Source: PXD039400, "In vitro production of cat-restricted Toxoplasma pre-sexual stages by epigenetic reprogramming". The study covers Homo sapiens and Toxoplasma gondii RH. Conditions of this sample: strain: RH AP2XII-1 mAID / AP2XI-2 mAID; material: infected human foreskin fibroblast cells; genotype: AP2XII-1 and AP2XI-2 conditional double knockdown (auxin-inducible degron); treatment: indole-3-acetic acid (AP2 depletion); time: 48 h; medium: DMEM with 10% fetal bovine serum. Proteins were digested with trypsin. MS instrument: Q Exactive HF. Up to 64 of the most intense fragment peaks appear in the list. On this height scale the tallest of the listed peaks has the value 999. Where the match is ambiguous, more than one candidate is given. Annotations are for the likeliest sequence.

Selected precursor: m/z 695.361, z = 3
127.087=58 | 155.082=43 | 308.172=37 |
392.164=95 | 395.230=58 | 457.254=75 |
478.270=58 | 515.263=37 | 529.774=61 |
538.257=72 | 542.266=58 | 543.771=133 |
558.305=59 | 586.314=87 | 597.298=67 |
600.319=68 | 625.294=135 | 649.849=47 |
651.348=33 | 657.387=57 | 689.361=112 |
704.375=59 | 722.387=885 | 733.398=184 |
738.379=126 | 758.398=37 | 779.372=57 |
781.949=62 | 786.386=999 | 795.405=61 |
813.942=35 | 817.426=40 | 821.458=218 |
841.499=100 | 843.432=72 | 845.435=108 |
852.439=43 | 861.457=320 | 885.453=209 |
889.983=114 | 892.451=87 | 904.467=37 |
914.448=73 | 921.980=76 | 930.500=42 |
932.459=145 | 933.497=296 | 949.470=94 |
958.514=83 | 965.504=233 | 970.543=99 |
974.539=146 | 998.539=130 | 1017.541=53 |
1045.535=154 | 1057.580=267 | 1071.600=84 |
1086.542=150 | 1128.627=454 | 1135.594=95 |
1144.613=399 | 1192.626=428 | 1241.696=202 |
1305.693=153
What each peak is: y_3 +FTK 395.230, y_4 +M(ox) 542.266, y_6 +PF 786.386, y_7 +V 885.453, y_8 +L 998.539, y_9 +H 1135.594, y_10 +G 1192.626, y_11 +I 1305.693, y_14++ +ALH 813.942, y_16++ +SE 921.980, y_17++ +S 965.504, b_2 +GP 155.082, b_8 779.372, b_9 +I 892.451, b_10 +G 949.470, b_11 +H 1086.542, b_11++ 543.771, b_12++ +L 600.319, b_13++ +V 649.849, b_16++ +PFM(ox) 845.435, y_4-CH4SO 478.270, y_6-CH4SO 722.387, y_7-CH4SO 821.458, y_9-CH4SO 1071.600, y_10-CH4SO 1128.627, y_14-CH4SO++ 781.949, y_16-CH4SO++ 889.983, y_17-CH4SO++ 933.497, a_2 127.087, precursor-H2O+++ 689.361, int. HIG 308.172, int. PFM(ox) 392.164
Rank 1: GPSSEALHIGHLVPFM(ox)FTK, 99%
Formula: C96H146N24O26S
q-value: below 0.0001
Residues the ladder does not order: G1-P2, S4-E5, A6-H8, P14-F15, F17-K19
Likely interfering peptide: DIWLQYLPANR (2+, m/z 694.87): y_4 457.254, y_6 733.398, y_7 861.457, y_8 974.539